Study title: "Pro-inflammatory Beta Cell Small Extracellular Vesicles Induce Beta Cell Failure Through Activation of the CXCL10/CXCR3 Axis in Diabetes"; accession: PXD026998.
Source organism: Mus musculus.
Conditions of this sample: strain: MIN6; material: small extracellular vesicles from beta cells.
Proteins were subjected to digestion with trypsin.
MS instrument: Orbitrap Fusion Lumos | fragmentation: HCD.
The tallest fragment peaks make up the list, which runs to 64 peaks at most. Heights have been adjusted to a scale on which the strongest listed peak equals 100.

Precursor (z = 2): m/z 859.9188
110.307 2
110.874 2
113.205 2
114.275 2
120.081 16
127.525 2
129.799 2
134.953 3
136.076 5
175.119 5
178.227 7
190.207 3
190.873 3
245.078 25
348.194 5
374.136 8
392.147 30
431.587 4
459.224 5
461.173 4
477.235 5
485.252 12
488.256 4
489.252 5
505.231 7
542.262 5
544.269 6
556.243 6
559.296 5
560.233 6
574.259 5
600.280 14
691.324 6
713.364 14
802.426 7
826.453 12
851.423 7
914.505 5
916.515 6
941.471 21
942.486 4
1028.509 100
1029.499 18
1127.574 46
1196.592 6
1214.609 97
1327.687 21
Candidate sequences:
#1 EDFLSVSDIIDYFR 0.99
PTMs: none
Formula: C79H115N17O26
Precursor error: +1.8 ppm
Matched intensity: 77%
Bond coverage: 11 of 13
Protein: Lymphocyte cytosolic protein 2 (Lcp2, Q60787)
Location: 493-506
Observed mass: 1717.823 Da
Interpreted peaks:
mz,ion
175.119,y1
485.252,y3
600.280,y4
713.364,y5
826.453,y6
941.471,y7
1028.509,y8
1127.574,y9
1214.609,y10
1327.687,y11
245.078,b2
392.147,b3
505.231,b4
1196.592,y10-H2O
374.136,b3-H2O
477.235,a4
348.194,int. FLS
120.081,imm(F)
136.076,imm(Y)